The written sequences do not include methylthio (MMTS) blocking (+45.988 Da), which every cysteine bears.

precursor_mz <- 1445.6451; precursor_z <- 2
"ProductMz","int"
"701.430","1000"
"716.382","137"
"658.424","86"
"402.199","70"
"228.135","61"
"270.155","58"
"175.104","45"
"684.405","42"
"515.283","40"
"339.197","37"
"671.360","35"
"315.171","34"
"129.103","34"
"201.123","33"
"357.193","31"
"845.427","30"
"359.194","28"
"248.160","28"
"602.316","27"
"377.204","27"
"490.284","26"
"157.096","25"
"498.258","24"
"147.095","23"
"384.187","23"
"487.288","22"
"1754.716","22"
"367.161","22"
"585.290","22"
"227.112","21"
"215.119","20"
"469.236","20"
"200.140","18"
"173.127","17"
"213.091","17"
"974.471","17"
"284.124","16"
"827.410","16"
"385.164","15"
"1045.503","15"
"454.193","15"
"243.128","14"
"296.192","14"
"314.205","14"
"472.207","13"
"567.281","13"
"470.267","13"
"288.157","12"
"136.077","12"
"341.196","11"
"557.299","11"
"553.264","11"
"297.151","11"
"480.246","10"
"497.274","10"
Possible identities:
1) SSLNISPDATVEEEEDEAEEPEIETK, 90%
Formula: C119H188N28O55; Precursor mass error: -0.6 ppm; Explained intensity: 25%; Taxon: Solanum tuberosum; Observed mass: 2889.276 Da
Marked peaks:
| m/z | ion |
|---|---|
| 129.103 | y1-H2O |
| 248.160 | y2 |
| 284.124 | int PDA |
| 288.157 | b3 |
| 359.194 | y3-H2O |
| 377.204 | y3 |
| 384.187 | b4-H2O |
| 402.199 | b4 |
| 487.288 | a5 |
| 490.284 | y4 |
| 497.274 | b5-H2O |
| 498.258 | b5-NH3 |
| 515.283 | b5 |
| 585.290 | b6-NH3 |
| 602.316 | b6 |
| 716.382 | y6 |
| 827.410 | y7-H2O |
| 845.427 | y7 |
| 974.471 | y8 |
| 1045.503 | y9 |

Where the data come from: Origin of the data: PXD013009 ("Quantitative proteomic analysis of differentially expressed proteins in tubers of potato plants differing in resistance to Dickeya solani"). Source organism: Solanum tuberosum. The study compares tuber proteomes of potato cultivars and diploid Solanum hybrid clones that are highly resistant or susceptible to the soft-rot bacterium Dickeya solani. Tubers were wounded and inoculated with bacteria, mock-inoculated with water, or left intact, and sampled 8 hours later for label-free proteomics. For digestion, trypsin was used. Source instrument: Q Exactive.